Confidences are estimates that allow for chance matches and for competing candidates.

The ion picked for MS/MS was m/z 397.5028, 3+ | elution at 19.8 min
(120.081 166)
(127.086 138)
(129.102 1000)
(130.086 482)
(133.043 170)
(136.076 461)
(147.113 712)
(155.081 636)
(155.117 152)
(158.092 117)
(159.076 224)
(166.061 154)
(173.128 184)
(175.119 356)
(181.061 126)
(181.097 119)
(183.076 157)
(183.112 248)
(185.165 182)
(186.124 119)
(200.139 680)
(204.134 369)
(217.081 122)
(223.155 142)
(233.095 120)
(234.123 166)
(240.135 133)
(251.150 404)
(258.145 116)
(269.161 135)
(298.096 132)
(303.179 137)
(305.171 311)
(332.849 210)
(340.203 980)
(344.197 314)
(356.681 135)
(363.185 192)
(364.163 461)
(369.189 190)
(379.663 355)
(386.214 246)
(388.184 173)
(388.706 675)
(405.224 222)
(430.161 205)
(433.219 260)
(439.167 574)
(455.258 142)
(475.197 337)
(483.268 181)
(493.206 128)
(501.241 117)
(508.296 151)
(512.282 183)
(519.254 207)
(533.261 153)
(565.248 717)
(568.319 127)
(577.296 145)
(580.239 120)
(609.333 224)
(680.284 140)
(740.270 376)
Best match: EALHC[Carbamidomethyl]SEC[Carbamidomethyl]GK
Probability correct: 99%
Molecular formula: C46H75N15O18S2 | Theoretical neutral mass: 1189.4856 Da | Intensity explained: 32% | Residues whose order the peaks leave open: E1-L3
What each peak is:
(120.081 166) ?
(127.086 138) ?
(129.102 1000) y1-H2O
(130.086 482) y1-NH3
(133.043 170) immonium C(cam)
(136.076 461) ?
(147.113 712) y1
(155.081 636) ?
(155.117 152) ?
(158.092 117) ?
(159.076 224) ?
(166.061 154) ?
(173.128 184) ?
(175.119 356) ?
(181.061 126) ?
(181.097 119) ?
(183.076 157) b2-H2O
(183.112 248) ?
(185.165 182) ?
(186.124 119) y2-H2O
(200.139 680) ?
(204.134 369) y2
(217.081 122) ?
(223.155 142) ?
(233.095 120) ?
(234.123 166) ?
(240.135 133) ?
(251.150 404) ?
(258.145 116) ?
(269.161 135) ?
(298.096 132) ?
(303.179 137) ?
(305.171 311) ?
(332.849 210) ?
(340.203 980) ?
(344.197 314) ?
(356.681 135) ?
(363.185 192) ?
(364.163 461) y3
(369.189 190) ?
(379.663 355) ?
(386.214 246) ?
(388.184 173) ?
(388.706 675) ?
(405.224 222) ?
(430.161 205) y7-H2O++
(433.219 260) b4-H2O
(439.167 574) y7++
(455.258 142) ?
(475.197 337) y4-H2O
(483.268 181) ?
(493.206 128) y4
(501.241 117) ?
(508.296 151) ?
(512.282 183) ?
(519.254 207) ?
(533.261 153) ?
(565.248 717) ?
(568.319 127) ?
(577.296 145) ?
(580.239 120) y5
(609.333 224) ?
(680.284 140) b6-H2O
(740.270 376) y6

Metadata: The specimen is from Homo sapiens. Affinity purification–mass spectrometry map of protein interactors for about 400 human solute carrier transporters, each expressed as a doxycycline-inducible strep-HA-tagged bait in HEK 293 cells. This subset holds two biological replicate pulldowns of a single bait, SLC15A3. Conditions of this sample: strain: HEK 293 Jump In T-REx; material: cells; genotype: overexpression of strep-HA-tagged SLC15A3; treatment: doxycycline induction; dose: 1 µg/mL doxycycline; time: 24 h induction; medium: high-glucose DMEM with 10% FBS; extract: StrepTactin affinity purification. Proteolysis was carried out with trypsin. The mass spectrometer used was Q Exactive, with HCD as the fragmentation method.